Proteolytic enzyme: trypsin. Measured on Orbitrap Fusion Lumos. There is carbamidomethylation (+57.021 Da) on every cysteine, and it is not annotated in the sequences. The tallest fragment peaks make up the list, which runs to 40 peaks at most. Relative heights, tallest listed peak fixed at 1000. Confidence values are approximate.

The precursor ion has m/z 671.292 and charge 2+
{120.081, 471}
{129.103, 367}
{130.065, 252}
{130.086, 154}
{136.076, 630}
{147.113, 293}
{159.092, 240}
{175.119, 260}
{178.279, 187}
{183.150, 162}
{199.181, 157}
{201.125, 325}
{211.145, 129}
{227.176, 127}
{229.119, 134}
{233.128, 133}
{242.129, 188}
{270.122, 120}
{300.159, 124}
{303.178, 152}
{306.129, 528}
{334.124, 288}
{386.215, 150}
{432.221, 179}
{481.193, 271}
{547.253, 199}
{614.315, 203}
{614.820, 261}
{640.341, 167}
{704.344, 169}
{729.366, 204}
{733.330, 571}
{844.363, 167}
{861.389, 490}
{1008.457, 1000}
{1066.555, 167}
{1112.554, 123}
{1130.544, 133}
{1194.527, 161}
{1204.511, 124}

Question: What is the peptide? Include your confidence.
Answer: M[+15.9949]WFQWDEQR, probability 99%

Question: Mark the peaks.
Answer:
175.119,y1+
303.178,y2+
432.221,y3+
547.253,y4+
733.330,y5+
861.389,y6+
1008.457,y7+
1194.527,y8+
334.124,b2+
481.193,b3+
844.363,y6-NH3+
306.129,a2+
120.081,F immonium
159.092,W immonium

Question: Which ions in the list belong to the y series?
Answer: y1, y2, y3, y4, y5, y6, y7 and y8.

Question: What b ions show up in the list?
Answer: b2 and b3.